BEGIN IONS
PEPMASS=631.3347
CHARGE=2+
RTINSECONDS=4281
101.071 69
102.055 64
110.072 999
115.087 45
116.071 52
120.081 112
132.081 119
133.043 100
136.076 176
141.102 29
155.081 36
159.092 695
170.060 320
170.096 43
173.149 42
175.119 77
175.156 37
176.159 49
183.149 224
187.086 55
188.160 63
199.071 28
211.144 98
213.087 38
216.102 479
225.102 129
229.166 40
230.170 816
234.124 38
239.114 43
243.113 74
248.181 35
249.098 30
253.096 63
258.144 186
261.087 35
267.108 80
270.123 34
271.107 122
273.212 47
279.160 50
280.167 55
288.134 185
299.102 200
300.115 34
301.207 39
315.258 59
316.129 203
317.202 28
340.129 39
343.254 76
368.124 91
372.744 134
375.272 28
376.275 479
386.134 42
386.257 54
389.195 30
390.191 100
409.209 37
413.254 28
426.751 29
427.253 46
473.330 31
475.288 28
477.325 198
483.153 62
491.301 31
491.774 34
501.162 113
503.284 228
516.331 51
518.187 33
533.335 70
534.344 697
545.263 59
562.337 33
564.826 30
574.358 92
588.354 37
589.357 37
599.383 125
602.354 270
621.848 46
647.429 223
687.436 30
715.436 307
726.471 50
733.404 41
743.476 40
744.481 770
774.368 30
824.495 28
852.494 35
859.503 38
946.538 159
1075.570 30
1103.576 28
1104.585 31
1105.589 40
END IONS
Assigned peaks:
mz,ion
102.055,imm(E)
159.092,imm(W)
230.170,cleaved tag
288.134,a2
316.129,b2
372.744,y5^2
376.275,y1
477.325,y2
516.331,y3-H2O
518.187,b4
534.344,y3
647.429,y4
726.471,y5-H2O
744.481,y5
859.503,y6
946.538,y7
Leading candidate: WESDPLGTK(tmt) - 0.99
Molecular formula: C54[13C]4H89N12[15N]O18; Calculated mass: 1260.6553 Da; Mass error: -0.4 ppm; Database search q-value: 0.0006; Observed mass: 1260.655 Da; Order not fixed by the main ion series: W1-E2

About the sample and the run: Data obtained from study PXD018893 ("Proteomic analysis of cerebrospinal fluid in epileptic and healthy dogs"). The sample derives from Canis lupus familiaris. The sample: material: cerebrospinal fluid. Digestion protease: trypsin. Spectrometer: Q Exactive Plus.